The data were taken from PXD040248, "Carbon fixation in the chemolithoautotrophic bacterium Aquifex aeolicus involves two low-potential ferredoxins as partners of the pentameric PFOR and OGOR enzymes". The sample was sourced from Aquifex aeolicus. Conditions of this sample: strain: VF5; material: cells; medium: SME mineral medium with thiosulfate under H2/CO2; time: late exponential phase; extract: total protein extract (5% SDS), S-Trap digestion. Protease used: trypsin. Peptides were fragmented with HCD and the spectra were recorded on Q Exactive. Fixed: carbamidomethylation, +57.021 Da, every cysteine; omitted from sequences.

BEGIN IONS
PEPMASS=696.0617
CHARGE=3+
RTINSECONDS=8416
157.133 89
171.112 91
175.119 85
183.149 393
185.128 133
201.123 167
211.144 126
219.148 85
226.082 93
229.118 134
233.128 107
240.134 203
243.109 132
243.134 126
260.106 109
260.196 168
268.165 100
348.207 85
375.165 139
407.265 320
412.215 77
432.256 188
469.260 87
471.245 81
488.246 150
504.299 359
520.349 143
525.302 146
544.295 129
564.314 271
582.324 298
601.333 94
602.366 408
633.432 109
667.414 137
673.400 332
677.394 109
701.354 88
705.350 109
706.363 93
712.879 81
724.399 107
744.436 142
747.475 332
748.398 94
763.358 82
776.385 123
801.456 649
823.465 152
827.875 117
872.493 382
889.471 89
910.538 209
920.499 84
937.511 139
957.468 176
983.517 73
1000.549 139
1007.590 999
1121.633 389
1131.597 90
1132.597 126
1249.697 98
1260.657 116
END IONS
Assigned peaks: 240.13 b3 | 260.20 y2 | 268.17 int(PIG) | 375.17 int(NPY) | 407.27 y3 | 488.25 int(PYNL) | 504.30 y8(2+) | 520.35 y4 | 525.30 int(PIGSGL) | 601.33 int(PYNLI) | 633.43 y5 | 724.40 b9 | 747.48 y6 | 748.40 int(PYNLIF) | 910.54 y7 | 1007.59 y8 | 1121.63 y9 | 1249.70 y10
Match: AAPIGSGLGLQNPYNLIFIK
ID confidence: confident, 99%
Elemental formula: C98H156N24O26; Calculated monoisotopic mass: 2085.1623 Da; Bonds covered: 11 of 19; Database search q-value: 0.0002; Protein: Thiazole synthase (thiG, O67926); Taxon: Aquifex aeolicus; Precursor neutral mass: 2085.163 Da; Termini: one end was not made by the enzyme; Order not fixed by the main ion series: A1-P3, I4-G9, I19-K20